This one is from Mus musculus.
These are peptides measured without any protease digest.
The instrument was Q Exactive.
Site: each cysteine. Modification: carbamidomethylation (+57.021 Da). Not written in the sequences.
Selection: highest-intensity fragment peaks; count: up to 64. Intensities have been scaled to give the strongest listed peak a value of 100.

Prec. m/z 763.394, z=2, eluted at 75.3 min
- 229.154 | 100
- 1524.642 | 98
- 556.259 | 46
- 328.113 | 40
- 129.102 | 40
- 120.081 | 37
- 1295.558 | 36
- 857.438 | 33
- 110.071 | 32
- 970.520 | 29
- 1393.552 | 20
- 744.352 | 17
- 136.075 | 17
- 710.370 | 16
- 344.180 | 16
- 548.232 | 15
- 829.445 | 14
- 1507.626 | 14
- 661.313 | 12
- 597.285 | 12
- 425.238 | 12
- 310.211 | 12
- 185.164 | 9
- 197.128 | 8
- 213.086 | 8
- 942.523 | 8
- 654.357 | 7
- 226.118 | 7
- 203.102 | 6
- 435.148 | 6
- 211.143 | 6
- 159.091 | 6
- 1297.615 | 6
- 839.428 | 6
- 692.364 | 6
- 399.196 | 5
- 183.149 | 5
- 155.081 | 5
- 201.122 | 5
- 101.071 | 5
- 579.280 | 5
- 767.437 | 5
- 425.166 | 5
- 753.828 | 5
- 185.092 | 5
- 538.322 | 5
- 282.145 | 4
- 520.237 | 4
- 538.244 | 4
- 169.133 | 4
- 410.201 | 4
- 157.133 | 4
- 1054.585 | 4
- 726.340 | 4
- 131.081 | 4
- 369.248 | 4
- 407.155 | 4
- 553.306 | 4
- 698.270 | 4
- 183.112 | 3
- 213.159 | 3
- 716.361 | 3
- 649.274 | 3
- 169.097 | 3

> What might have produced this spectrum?
IPVIDGDFIPDDPI (very high)

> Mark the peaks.
imm(F): 120.081
a2: 183.149
b2: 211.143
y2: 229.154
b3: 310.211
int. PDD: 328.113
y3: 344.180
int. PDDP: 425.166
int. PVID: 425.238
int. DGDF: 435.148
y5-H2O: 538.244
b5: 538.322
y5: 556.259
int. PVIDGD: 597.285
b7-H2O: 692.364
b7: 710.370
a8: 829.445
b8-H2O: 839.428
b8: 857.438
a9: 942.523
b9: 970.520

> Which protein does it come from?
Bile salt-activated lipase (Cel, Q64285), residues 308 to 321.

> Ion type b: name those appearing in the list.
b2, b3, b5, b7, b8 and b9.

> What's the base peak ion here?
The annotation at m/z 229.154 is y2, which stands for the last 2 residues (PI), charge 1+.